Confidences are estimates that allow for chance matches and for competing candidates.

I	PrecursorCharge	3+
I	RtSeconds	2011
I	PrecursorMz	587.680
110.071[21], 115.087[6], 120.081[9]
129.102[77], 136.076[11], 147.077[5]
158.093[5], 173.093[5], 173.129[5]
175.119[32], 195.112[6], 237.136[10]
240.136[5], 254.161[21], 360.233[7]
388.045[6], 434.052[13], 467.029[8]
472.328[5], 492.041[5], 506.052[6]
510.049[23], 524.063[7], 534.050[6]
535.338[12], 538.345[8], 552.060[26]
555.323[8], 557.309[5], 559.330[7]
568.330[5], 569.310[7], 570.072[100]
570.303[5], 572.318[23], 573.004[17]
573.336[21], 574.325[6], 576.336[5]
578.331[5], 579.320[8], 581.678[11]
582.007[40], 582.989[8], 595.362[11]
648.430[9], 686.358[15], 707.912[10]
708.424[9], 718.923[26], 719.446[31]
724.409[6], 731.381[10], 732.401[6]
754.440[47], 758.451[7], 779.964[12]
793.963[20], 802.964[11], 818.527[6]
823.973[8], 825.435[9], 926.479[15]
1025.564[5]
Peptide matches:
  PRAPIIAVTRNPQTAR | confident, 99%
Modifications: none
Formula: C76H133N27O21
Explained intensity: 44%
Cleavages seen: 11 of 15
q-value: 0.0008
Order not shown by the fragments: P1-R2, P4-I5, T9-R10, P12-Q13
Assigned peaks:
mz,ion
158.093,y1-NH3
173.093,internal TA
175.119,y1
237.136,b2-NH3
254.161,b2
360.233,b7++
535.338,b5
538.345,b10++
557.309,y10++
572.318,y5
581.678,p-H2O+++
582.007,p-NH3+++
595.362,b11++
648.430,b6
686.358,y6
707.912,b13++
718.923,y13++
719.446,b7
754.440,y14++
758.451,b14++
793.963,b15++
818.527,b8
823.973,y15-NH3++
825.435,y7-NH3
926.479,y8-NH3
1025.564,y9-NH3

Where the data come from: Organisms in this study: Escherichia coli and Homo sapiens. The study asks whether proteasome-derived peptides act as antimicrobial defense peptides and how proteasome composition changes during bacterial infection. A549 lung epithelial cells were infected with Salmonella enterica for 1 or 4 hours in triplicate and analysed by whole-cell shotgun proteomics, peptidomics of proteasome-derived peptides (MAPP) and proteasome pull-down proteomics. Conditions of this sample: strain: A549; material: cells. The experiment did not involve protease digestion of the sample. Spectra were acquired by HCD fragmentation; the instrument was Orbitrap Exploris 480.